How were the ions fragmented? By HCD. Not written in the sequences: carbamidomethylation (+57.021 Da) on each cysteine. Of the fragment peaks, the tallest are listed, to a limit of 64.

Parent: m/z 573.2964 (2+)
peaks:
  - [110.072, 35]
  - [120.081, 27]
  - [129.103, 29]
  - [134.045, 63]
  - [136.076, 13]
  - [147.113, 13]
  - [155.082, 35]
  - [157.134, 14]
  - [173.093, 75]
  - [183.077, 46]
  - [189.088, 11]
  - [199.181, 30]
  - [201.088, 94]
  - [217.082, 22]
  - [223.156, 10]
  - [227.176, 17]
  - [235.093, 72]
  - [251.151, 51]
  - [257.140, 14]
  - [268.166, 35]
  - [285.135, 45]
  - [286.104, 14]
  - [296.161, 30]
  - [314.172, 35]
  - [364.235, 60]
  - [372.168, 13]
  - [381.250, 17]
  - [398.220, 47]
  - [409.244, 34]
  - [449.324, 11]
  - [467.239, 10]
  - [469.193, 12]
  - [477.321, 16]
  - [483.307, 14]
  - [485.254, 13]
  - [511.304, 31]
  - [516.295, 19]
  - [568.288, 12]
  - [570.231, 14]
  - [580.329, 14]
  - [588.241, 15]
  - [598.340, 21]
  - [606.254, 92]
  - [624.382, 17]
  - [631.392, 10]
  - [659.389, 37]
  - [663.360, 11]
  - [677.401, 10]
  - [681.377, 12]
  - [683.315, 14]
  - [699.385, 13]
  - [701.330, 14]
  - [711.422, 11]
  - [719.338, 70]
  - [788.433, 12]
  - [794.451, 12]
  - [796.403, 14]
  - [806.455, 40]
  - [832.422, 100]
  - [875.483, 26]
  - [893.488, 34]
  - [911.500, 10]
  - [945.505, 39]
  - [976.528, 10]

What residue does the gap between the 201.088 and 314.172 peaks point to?
They sit 113.084 apart, and that matches leucine or isoleucine (L/I) (residue mass 113.084).

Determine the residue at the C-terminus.
Aspartate, symbol D.

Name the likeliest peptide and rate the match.
EAILLHFSTD (99%)

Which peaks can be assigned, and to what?
imm H (110.072) | imm F (120.081) | y1 (134.045) | a2 (173.093) | b2-H2O (183.077) | int(ST) (189.088) | int(IL-CO) (199.181) | b2 (201.088) | y2-H2O (217.082) | int(LH-CO) (223.156) | int(IL) (227.176) | y2 (235.093) | int(LH) (251.151) | int(HF-CO) (257.140) | int(HF) (285.135) | b3-H2O (296.161) | b3 (314.172) | int(LLH) (364.235) | int(HFS) (372.168) | int(LHF) (398.220) | b4-H2O (409.244) | y4 (469.193) | int(ILLH) (477.321) | int(LHFS) (485.254) | int(LLHF) (511.304) | y5-H2O (588.241) | y5 (606.254) | b6-H2O (659.389) | b6 (677.401) | y6-H2O (701.330) | y6 (719.338) | b7-H2O (806.455) | y7 (832.422) | b8-H2O (893.488) | b8 (911.500) | y8 (945.505)

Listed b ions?
b2, b3, b6 and b8.